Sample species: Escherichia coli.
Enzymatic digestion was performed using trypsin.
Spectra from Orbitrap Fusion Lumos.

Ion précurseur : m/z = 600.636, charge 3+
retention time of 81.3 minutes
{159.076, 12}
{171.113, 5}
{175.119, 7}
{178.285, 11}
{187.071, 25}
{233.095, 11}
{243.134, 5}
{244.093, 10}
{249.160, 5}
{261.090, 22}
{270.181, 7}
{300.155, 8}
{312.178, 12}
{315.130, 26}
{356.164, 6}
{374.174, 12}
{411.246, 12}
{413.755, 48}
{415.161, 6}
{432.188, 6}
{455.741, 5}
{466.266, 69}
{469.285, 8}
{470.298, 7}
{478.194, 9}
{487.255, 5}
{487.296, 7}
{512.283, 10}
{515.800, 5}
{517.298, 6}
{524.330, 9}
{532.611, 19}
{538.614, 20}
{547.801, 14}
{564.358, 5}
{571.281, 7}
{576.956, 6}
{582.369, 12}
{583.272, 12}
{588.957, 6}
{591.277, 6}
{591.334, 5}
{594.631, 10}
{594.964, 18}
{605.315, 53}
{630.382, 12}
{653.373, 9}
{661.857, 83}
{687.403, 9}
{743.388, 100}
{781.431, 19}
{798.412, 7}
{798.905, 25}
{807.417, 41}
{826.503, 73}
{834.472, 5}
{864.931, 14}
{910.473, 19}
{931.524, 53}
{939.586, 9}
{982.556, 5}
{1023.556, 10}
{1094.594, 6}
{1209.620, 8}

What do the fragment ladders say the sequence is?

Precursor at m/z 600.636 and 3+, hence neutral mass 1798.886 Da.

y ions: C-terminus first, starting mass water plus a proton (19.018):
y1 175.119: +156.101 = R
y2 312.178: +137.059 = H
y3 411.246: +99.068 = V
y4 524.330: +113.084 = L/I
y5 653.373: +129.043 = E
y6 781.431: +128.058 = Q
y7 910.473: +129.042 = E
y8 1023.556: +113.083 = L/I
y9 1094.594: +71.038 = A
y10 1209.620: +115.026 = D
Interval from the last y ion to the full peptide (MH+): 590.27 = a gap, not read here

b series, N-terminal end first, starting from the mass of a proton (1.007):
b(n) 187.071: +186.064 = possibly W, or A + D, or E + G
b(n) 315.130: +128.059 = Q
b(n) 478.194: +163.064 = Y
b(n) 591.277: +113.083 = L/I

Sequence with mass gaps: <186.064>QYLDALEQELVHR. L = Leu or Ile.

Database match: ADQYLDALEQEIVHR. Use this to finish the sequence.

AD accounts for the 186.064 gap (calc. 186.064).
Calculated mass 1798.885 Da; observed 1798.886 Da.

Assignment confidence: 0.99
Assigned peaks: y1 (175.119) | y2 (312.178) | y3 (411.246) | y4 (524.330) | y5 (653.373) | y6 (781.431) | y7 (910.473) | y7(2+) (455.741) | y8 (1023.556) | y8(2+) (512.283) | y9 (1094.594) | y9(2+) (547.801) | y10 (1209.620) | y10(2+) (605.315) | y11(2+) (661.857) | y12(2+) (743.388) | y13(2+) (807.417) | y13(3+) (538.614) | y14(2+) (864.931) | y14(3+) (576.956) | b2 (187.071) | b3 (315.130) | b4 (478.194) | b5 (591.277) | y13-H2O(2+) (798.412) | y13-NH3(2+) (798.905) | a2 (159.076) | precursor-H2O(3+) (594.631) | precursor-NH3(3+) (594.964) | LE internal (243.134) | DQ internal (244.093) | LDA internal (300.155)